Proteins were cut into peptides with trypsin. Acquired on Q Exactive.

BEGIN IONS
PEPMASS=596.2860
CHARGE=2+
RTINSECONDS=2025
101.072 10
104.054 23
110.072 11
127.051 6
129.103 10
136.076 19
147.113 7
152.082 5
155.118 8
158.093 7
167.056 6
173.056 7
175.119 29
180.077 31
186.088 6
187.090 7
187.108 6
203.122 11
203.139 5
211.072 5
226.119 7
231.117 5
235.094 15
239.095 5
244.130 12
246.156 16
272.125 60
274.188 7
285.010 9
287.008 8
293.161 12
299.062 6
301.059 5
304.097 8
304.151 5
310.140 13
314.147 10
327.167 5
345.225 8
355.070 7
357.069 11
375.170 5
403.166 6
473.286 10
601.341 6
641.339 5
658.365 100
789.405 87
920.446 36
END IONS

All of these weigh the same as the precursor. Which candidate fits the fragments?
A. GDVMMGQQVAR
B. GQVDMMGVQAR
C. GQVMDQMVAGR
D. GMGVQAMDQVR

A, namely GDVMMGQQVAR.

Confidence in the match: 99%
Fragment annotation: 175.12: y(1); 246.16: y(2); 345.23: y(3); 473.29: y(4); 601.34: y(5); 658.37: y(6); 789.41: y(7); 920.45: y(8); 173.06: b(2); 272.13: b(3); 403.17: b(4); 158.09: y(1)-NH3; 641.34: y(6)-NH3; 244.13: a(3); 375.17: a(4); 186.09: internal GQ; 203.12: internal VM-CO; 231.12: internal VM; 314.15: internal GQQ; 101.07: imm. Q; 104.05: imm. M